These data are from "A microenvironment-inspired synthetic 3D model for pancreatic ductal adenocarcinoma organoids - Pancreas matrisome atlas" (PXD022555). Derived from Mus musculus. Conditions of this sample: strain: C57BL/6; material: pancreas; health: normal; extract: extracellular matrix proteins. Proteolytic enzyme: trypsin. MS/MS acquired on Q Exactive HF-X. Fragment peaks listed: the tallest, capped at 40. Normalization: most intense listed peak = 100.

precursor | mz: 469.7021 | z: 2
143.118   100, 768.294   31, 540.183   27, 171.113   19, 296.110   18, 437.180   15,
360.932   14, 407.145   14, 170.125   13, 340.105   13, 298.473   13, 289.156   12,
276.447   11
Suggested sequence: AVDIDEC[+45.9877]K
How sure: strong
PTMs: methylthio (MMTS) blocking on C7
Formula: C37H63N9O15S2
Theoretical neutral mass: 937.3885 Da
Precursor mass error: +1.2 ppm
Bond coverage: 3 of 7
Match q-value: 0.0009
Organism: Mus musculus
Order not fixed by the main ion series: A1-V2, D3-I4, D5-E6, C7-K8
Labelled peaks:
143.118   100 a2, 768.294   31 y6, 540.183   27 y4, 171.113   19 b2, 296.110   18 y2, 437.180   15 ?,
360.932   14 ?, 407.145   14 y3-H2O, 170.125   13 ?, 340.105   13 ?, 298.473   13 ?, 289.156   12 ?,
276.447   11 ?